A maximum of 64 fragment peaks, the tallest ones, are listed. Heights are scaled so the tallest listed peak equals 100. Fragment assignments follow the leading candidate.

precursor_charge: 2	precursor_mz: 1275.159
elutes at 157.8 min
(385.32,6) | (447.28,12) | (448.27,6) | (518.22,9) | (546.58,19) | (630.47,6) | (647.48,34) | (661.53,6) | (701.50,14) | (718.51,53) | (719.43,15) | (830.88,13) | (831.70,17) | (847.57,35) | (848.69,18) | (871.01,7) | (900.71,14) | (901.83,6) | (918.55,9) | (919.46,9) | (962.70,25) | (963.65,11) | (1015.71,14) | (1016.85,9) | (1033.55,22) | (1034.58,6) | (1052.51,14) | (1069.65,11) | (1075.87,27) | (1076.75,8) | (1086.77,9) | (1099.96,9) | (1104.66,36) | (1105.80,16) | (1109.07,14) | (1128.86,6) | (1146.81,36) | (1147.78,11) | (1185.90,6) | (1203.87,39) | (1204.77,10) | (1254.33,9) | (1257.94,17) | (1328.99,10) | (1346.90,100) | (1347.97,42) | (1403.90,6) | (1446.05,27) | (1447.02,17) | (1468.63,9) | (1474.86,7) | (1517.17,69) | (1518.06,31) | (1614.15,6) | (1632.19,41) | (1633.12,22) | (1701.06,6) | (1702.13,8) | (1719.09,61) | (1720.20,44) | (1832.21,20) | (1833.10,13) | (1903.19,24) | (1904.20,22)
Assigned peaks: [(546.58, "y5"), (661.53, "y6 +D"), (847.57, "y7 +W"), (962.70, "y8 +D"), (1075.87, "y9 +L"), (1146.81, "y10 +A"), (1346.90, "y12 +AE"), (1446.05, "y13 +V"), (1517.17, "y14 +A"), (1632.19, "y15 +D"), (1719.09, "y16 +S"), (1832.21, "y17 +L"), (1903.19, "y18 +A"), (1052.51, "y20^2 +AE"), (1109.07, "y21^2 +I"), (447.28, "b3 +[+57.0215]-YII"), (647.48, "b5 +AE"), (718.51, "b6 +A"), (831.70, "b7 +L"), (918.55, "b8 +S"), (1033.55, "b9 +D"), (1104.66, "b10 +A"), (1203.87, "b11 +V"), (1403.90, "b13 +AE"), (1474.86, "b14 +A"), (1128.86, "y10-H2O"), (1257.94, "y11-H2O"), (1328.99, "y12-H2O"), (1614.15, "y15-H2O"), (1701.06, "y16-H2O"), (1702.13, "y16-NH3"), (1099.96, "y21-H2O^2"), (630.47, "b5-NH3"), (900.71, "b8-H2O"), (1015.71, "b9-H2O"), (1086.77, "b10-H2O"), (1185.90, "b11-H2O"), (719.43, "b6 13C"), (848.69, "y7 13C"), (901.83, "b8-H2O 13C"), (963.65, "y8 13C"), (1016.85, "b9-H2O 13C"), (1034.58, "b9 13C"), (1105.80, "b10 13C"), (1147.78, "y10 13C"), (1204.77, "b11 13C"), (1347.97, "y12 13C"), (1447.02, "y13 13C"), (1518.06, "y14 13C"), (1633.12, "y15 13C"), (1720.20, "y16 13C"), (1833.10, "y17 13C"), (1904.20, "y18 13C")]
Shortlist:
1) [+57.0215]-YIIAEALSDAVAEALDWDKASIK (confidence 75%)
2) anything else (confidence 25%)
Neutral mass: 2548.303 Da

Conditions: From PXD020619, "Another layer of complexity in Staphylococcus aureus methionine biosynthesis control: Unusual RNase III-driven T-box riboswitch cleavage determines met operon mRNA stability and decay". Material from Staphylococcus aureus subsp. aureus str. Newman was analysed. Recorded for this sample: strain: Newman; material: cells; medium: chemically defined medium without methionine; treatment: methionine addition after methionine deprivation; dose: 10 mM methionine; time: 60 min after methionine addition; method: Orbitrap Elite, label-free. The digestion used trypsin. Which fragmentation method? CID. Low-resolution MS/MS; allow 0.5 m/z on fragment masses.